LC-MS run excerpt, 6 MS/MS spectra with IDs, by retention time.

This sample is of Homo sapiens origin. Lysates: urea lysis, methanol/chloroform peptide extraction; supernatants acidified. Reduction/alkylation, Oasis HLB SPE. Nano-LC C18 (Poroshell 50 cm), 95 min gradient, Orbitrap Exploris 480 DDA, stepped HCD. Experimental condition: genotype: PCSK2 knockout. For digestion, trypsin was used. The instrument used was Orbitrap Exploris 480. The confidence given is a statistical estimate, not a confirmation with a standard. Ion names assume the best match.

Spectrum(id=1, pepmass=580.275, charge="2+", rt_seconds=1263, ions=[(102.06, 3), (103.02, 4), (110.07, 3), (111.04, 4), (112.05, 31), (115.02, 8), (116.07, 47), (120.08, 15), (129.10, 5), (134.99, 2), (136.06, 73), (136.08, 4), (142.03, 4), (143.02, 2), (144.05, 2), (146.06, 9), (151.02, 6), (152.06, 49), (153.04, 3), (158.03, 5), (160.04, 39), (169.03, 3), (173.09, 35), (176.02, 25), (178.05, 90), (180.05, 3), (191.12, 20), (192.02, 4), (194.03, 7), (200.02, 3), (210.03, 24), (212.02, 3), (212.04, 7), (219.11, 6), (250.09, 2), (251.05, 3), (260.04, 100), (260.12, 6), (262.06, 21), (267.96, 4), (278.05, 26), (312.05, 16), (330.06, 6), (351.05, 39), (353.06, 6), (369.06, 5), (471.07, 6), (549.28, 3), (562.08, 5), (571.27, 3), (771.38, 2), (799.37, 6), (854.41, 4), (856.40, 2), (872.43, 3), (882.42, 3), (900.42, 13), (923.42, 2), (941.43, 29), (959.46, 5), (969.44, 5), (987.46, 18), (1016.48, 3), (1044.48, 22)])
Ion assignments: y1 +P 116.07, y2 +G 173.09, y3 +S 260.12, y8 854.41, y9 +S 941.43, b2 +AF 219.11, b5 +SSR 549.28, b7 +SY 799.37, b8 +T 900.42, b9 +S 987.46, b10 +G 1044.48, y9-H2O 923.42, b8-H2O 882.42, b9-H2O 969.44, a2 191.12, a7 771.38, a8 872.43, a9 959.46, a10 1016.48, precursor-H2O(2+) 571.27, immonium F 120.08, immonium Y 136.08
Peptide call: AFSSRSYTSGP [99%]
Species: Homo sapiens; Order not shown by the fragments: A1-F2, S4-R5, S6-Y7

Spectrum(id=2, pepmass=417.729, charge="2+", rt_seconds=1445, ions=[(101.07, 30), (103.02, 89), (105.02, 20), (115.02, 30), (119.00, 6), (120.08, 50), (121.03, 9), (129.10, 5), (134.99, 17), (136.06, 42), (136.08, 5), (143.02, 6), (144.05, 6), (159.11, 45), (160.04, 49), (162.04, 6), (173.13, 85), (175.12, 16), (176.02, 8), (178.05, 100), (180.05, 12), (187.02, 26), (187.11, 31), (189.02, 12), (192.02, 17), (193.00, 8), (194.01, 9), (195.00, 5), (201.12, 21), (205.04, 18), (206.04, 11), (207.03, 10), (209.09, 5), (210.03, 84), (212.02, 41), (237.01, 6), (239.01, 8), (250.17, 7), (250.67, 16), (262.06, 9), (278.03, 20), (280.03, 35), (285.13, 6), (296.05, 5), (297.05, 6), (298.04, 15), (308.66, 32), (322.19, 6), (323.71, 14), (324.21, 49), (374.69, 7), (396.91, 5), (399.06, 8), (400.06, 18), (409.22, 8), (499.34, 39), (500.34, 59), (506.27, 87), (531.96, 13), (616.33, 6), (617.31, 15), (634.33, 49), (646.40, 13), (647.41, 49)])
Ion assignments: y1 +R 175.12, y2 +F 322.19, y3 +S 409.22, y4 +P 506.27, y5 +Q 634.33, b2 +SI 201.12, y5-H2O 616.33, y5-NH3 617.31, y5-H2O(2+) 308.66, a2 173.13, immonium Q 101.07, immonium F 120.08
Peptide call: SIQPSFR [98%]
Species: Homo sapiens; Order not shown by the fragments: S1-I2

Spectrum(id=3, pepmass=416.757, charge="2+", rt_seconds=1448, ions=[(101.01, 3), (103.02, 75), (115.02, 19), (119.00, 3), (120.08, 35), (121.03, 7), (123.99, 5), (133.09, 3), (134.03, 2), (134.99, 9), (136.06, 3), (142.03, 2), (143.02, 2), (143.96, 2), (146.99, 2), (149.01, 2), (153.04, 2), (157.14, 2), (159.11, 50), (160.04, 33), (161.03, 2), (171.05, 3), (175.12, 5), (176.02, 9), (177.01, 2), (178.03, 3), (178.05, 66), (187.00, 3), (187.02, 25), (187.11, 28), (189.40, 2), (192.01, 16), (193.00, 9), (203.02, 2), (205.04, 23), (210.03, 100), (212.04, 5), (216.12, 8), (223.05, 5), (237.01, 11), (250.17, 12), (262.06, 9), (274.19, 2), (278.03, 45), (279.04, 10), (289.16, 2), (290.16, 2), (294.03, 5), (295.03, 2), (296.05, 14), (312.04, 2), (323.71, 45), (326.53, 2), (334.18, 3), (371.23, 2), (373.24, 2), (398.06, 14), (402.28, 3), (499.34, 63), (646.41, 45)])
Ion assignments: y1 +R 175.12, y2 +V 274.19, y3 +K 402.28, y4 +P 499.34, y4(2+) 250.17, y5 +F 646.41, y5(2+) 323.71, y6(2+) +V 373.24, b2 +SV 187.11, b3 +F 334.18, a2 159.11, immonium F 120.08
Peptide call: SVFPKVR [99%]
Species: Homo sapiens; Order not shown by the fragments: none

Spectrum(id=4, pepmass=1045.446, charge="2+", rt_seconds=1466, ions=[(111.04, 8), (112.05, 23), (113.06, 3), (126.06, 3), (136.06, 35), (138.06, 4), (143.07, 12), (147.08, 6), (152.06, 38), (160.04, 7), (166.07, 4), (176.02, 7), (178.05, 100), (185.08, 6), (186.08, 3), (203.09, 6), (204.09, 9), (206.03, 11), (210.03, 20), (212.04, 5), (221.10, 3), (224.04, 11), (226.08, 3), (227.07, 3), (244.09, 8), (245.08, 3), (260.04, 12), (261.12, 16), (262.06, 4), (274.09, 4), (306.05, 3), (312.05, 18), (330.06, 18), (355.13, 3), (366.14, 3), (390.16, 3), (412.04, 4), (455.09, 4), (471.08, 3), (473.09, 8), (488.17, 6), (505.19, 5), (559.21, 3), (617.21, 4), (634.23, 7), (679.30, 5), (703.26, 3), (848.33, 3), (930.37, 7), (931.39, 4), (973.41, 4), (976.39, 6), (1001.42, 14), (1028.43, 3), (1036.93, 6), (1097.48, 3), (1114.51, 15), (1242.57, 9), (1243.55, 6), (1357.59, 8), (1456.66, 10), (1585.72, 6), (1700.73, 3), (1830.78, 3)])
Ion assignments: y1 +Q 147.08, y2 +N 261.12, y3 +E 390.16, y4 +D 505.19, y5 +E 634.23, y7 +DV 848.33, y8 +Q 976.39, b5 559.21, b8 +NKE 930.37, b9 +A 1001.42, b10 +L 1114.51, b11 +Q 1242.57, b12 +D 1357.59, b12(2+) 679.30, b13 +V 1456.66, b14 +E 1585.72, b15 +D 1700.73, y2-NH3 244.09, y4-NH3 488.17, y5-NH3 617.21, b10-NH3 1097.48, precursor-NH3(2+) 1036.93
Peptide call: DGEEQNKEALQDVEDENQ [98%]
Species: Homo sapiens; Order not shown by the fragments: D1-Q5, N6-E8

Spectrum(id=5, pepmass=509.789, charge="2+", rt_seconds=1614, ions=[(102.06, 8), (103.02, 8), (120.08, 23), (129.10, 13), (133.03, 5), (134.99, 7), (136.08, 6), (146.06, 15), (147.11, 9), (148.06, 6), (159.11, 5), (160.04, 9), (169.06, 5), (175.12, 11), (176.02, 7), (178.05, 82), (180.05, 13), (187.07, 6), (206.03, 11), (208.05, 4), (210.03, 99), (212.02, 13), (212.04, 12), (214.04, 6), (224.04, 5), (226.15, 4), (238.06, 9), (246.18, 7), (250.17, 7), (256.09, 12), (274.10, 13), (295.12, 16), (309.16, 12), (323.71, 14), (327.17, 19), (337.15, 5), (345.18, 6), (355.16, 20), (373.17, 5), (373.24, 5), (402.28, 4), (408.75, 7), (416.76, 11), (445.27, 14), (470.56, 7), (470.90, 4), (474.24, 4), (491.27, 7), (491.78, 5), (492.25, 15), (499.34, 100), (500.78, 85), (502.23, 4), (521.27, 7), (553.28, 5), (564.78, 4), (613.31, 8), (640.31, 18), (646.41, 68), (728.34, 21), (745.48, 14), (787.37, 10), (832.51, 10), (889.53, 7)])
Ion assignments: y1 +R 175.12, y3 +KV 402.28, y4 +P 499.34, y4(2+) 250.17, y5 +F 646.41, y5(2+) 323.71, y6 +V 745.48, y6(2+) 373.24, y7 +S 832.51, y7(2+) 416.76, y8 +G 889.53, y8(2+) 445.27, b2 +EG 187.07, b3 +S 274.10, b4 +V 373.17, b2-H2O 169.06, b3-H2O 256.09, b4-H2O 355.16, b5-H2O 502.23, a1 102.06, a4 345.18, precursor-H2O(2+) 500.78, PK internal 226.15, immonium F 120.08
Peptide call: EGSVFPKVR [99%]
Species: Homo sapiens; Order not shown by the fragments: K7-V8

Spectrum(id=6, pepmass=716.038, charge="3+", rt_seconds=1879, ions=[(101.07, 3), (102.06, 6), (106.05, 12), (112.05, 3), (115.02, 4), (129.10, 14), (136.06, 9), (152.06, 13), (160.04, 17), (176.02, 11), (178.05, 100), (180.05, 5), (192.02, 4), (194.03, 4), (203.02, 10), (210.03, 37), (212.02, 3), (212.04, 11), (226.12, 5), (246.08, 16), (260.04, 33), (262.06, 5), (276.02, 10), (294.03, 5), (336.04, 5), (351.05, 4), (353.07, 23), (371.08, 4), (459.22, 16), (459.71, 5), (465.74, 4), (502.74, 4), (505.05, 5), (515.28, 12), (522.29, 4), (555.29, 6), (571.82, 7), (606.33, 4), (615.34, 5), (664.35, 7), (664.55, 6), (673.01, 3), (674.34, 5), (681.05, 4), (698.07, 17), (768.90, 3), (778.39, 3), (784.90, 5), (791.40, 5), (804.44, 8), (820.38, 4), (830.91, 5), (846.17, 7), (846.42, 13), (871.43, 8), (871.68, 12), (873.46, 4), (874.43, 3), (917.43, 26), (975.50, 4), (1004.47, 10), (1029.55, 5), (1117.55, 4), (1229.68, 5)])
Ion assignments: y8 820.38, y9 +P 917.43, y9(2+) 459.22, y10 +S 1004.47, y10(2+) 502.74, y11 +L 1117.55, y19(2+) 975.50, b8 804.44, b10 +PQ 1029.55, b10(2+) 515.28, b11(2+) +L 571.82, b12 +S 1229.68, b12(2+) 615.34, b12-H2O(2+) 606.33, immonium Q 101.07, immonium E 102.06
Peptide call: VPGPRAPEPQLSPGSDASEVR [90%]
Species: Homo sapiens; Order not shown by the fragments: V1-P2, G3-E8, P9-Q10, G14-R21